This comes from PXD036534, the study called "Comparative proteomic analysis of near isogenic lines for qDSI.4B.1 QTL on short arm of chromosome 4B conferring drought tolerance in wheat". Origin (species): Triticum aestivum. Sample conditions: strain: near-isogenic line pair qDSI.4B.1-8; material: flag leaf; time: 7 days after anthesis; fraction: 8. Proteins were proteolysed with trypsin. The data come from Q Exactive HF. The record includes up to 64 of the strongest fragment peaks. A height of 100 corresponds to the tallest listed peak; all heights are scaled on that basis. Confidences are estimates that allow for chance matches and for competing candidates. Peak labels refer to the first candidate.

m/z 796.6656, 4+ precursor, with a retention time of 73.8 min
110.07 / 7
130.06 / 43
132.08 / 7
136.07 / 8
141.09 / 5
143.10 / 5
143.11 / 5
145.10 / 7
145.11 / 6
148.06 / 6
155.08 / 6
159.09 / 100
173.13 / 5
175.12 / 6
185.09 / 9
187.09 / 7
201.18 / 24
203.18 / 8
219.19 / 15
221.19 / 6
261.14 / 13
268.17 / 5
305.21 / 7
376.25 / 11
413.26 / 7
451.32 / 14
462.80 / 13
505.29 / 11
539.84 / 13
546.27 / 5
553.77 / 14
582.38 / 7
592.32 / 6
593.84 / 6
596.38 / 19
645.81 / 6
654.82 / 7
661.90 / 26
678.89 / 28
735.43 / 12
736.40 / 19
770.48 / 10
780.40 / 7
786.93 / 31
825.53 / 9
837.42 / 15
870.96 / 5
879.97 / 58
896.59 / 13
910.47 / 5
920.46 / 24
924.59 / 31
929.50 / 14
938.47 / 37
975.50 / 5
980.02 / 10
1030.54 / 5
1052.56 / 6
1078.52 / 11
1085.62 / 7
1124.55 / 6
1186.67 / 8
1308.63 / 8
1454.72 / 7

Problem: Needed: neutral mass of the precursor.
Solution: Neutral mass = 4 × (m/z − 1.00728) = 3182.633 Da.

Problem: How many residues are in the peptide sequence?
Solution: Peptide length = 23 residues.

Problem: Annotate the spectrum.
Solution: 159.09 = immonium W, 879.97 = y12(2+), 938.47 = b7, 786.93 = y11(2+), 678.89 = y9(2+), 920.46 = b7-H2O, 736.40 = y10(2+), 837.42 = b6, 451.32 = y1, 929.50 = y13(2+), 376.25 = b1, 505.29 = b2, 770.48 = y3, 980.02 = y14(2+), 136.07 = immonium Y, 1186.67 = y7, 1308.63 = b10-H2O, 780.40 = b5, 305.21 = cleaved tag, 1085.62 = y6, 592.32 = b3, 593.84 = y7(2+), 1124.55 = b8, 870.96 = y12-H2O(2+), 910.47 = a7, 1030.54 = y15(2+)

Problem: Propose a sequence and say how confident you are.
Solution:
  (+304.21)-AESSTGTWTTVWTDGLTSLDRYK(+304.21), very strong

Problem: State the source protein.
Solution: Ribulose bisphosphate carboxylase large chain (rbcL, P11383), residues 59 to 81 (shared; other genes: 17).

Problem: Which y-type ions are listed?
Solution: y1, y3, y6, y7, y9, y10, y11, y12, y13, y14 and y15.

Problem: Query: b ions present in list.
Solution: b1, b2, b3, b5, b6, b7 and b8.

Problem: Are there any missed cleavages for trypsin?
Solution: Number missed: 1, directly after R21.